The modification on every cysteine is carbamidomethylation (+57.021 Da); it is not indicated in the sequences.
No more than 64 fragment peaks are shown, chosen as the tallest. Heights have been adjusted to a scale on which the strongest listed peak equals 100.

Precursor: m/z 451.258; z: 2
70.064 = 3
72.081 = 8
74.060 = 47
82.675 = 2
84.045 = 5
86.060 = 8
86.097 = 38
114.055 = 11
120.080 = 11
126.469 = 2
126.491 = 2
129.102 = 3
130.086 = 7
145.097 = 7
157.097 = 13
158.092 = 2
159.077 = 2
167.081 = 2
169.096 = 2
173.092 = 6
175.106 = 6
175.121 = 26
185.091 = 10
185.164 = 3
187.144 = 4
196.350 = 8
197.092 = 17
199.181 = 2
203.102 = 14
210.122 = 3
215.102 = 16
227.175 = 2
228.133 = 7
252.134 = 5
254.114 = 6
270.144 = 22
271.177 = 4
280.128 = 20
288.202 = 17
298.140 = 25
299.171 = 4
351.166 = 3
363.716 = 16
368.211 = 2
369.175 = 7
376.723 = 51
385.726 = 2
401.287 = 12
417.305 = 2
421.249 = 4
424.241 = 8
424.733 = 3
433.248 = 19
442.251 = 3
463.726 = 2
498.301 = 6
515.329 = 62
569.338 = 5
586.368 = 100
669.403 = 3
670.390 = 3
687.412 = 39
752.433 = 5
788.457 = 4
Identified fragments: 175.121 [y1 +R] | 288.202 [y2 +L] | 401.287 [y3 +L] | 515.329 [y4 +N] | 586.368 [y5 +A] | 687.412 [y6 +T] | 788.457 [y7 +T] | 114.055 [b1 +[Acetyl]-A] | 215.102 [b2 +T] | 158.092 [y1-NH3] | 271.177 [y2-NH3] | 498.301 [y4-NH3] | 569.338 [y5-NH3] | 669.403 [y6-H2O] | 670.390 [y6-NH3] | 385.726 [y7-H2O++] | 197.092 [b2-H2O] | 298.140 [b3-H2O] | 369.175 [b4-H2O] | 86.060 [a1] | 442.251 [parent-H2O++] | 145.097 [internal TA-CO] | 173.092 [internal TA] | 175.106 [internal TT-CO] | 185.091 [internal TT-H2O] | 199.181 [internal LL-CO] | 203.102 [internal TT] | 227.175 [internal LL] | 228.133 [internal NL] | 299.171 [internal ANL] | 74.060 [immonium T] | 86.097 [immonium L/I]
First choice: [Acetyl]-ATTANLLR
Conf.: 99%
Molecular formula: C38H68N12O13; Explained intensity: 68%; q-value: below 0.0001; Organism: Sordaria macrospora; Precursor neutral mass: 900.501 Da

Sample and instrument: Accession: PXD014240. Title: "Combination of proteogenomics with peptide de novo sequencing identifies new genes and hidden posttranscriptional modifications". Taxon: Sordaria macrospora. The sample: strain: R19027 (wild type); genotype: wild type; genome: PRJNA391581; material: mycelium; time: 7 days; medium: BMM liquid medium; method: trypsin digestion, pH 8. Protease used: trypsin.